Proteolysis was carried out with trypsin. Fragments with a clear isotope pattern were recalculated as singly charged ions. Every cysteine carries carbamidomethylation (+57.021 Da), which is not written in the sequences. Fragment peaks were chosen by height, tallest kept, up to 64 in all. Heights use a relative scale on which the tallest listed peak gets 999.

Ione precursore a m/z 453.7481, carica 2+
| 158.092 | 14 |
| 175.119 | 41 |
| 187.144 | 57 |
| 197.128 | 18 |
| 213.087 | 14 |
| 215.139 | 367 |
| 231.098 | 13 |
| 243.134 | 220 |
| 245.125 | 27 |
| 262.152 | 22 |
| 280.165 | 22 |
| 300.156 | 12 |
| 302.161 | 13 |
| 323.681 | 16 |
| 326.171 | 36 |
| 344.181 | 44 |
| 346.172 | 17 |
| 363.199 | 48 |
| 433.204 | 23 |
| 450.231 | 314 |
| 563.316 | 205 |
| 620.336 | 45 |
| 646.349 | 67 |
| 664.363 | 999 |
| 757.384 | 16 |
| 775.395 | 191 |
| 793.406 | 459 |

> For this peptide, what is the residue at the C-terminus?
The residue is arginine (R).

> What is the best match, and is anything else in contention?
- IETLSTSR: 99%

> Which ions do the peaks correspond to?
y1-NH3 = 158.09, y1 = 175.12, int(ET-H2O) = 213.09, a2 = 215.14, int(ET) = 231.10, b2 = 243.13, y2-NH3 = 245.13, y2 = 262.15, y6-H2O 2+ = 323.68, b3-H2O = 326.17, b3 = 344.18, y3-NH3 = 346.17, y3 = 363.20, y4-NH3 = 433.20, y4 = 450.23, y5 = 563.32, y6-H2O = 646.35, y6 = 664.36, y7-H2O = 775.40, y7 = 793.41

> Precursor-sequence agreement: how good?
The deviation from the calculated m/z of 453.7482 is -0.2 ppm.